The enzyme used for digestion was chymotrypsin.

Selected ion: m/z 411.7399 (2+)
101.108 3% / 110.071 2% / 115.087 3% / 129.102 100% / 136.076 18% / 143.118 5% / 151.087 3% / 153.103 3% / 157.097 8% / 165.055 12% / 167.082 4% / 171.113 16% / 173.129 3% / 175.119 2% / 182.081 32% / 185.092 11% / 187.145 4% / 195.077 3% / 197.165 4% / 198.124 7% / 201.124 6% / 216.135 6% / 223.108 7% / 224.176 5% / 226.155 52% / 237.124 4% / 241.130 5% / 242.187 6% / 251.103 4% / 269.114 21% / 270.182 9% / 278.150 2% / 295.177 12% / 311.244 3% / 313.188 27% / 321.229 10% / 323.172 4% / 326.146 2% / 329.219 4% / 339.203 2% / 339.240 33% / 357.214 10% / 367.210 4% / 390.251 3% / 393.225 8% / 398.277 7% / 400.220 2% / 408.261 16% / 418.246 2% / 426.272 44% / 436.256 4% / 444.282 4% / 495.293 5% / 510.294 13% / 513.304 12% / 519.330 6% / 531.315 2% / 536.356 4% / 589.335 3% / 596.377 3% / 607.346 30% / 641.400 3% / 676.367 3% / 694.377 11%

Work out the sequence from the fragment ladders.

The neutral mass of the precursor (m/z 411.7399, 2+) is 821.465 Da.

The y series is read from the C-terminus and starts from water plus a proton (19.018):
y1 182.081: +163.063 = Y
y2 269.114: +87.033 = S
y4 510.294: +241.180 = a gap that fits K + L/I (order open)
y5 607.346: +97.052 = P
y6 694.377: +87.031 = S
From: last y ion; to: whole peptide (MH+); difference: 128.10 = K

In the b series, reading runs from the N-terminus and begins at a proton (1.007):
b2 216.135: +215.128 = a gap that fits K + S (order open)
b3 313.188: +97.053 = P
b ion 641.400: +328.212 = an open gap
Delta mass, final b ion to full peptide (MH+ minus water): 163.06 = Y

What the steps support is KSP<241.180>SY; they leave the rest open.

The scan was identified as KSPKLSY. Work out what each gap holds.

KL weighs 241.179, for the gap of 241.180.
Whole peptide: calculated 821.465 Da, measured 821.465.

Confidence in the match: confident
Annotated peaks: 101.11 -> a1, 136.08 -> Y immonium, 182.08 -> y1, 198.12 -> b2-H2O, 216.14 -> b2, 251.10 -> y2-H2O, 269.11 -> y2, 295.18 -> b3-H2O, 313.19 -> b3, 329.22 -> KLS internal, 339.24 -> PKL internal, 426.27 -> SPKL internal, 510.29 -> y4, 536.36 -> b5-H2O, 589.34 -> y5-H2O, 607.35 -> y5, 641.40 -> b6, 676.37 -> y6-H2O, 694.38 -> y6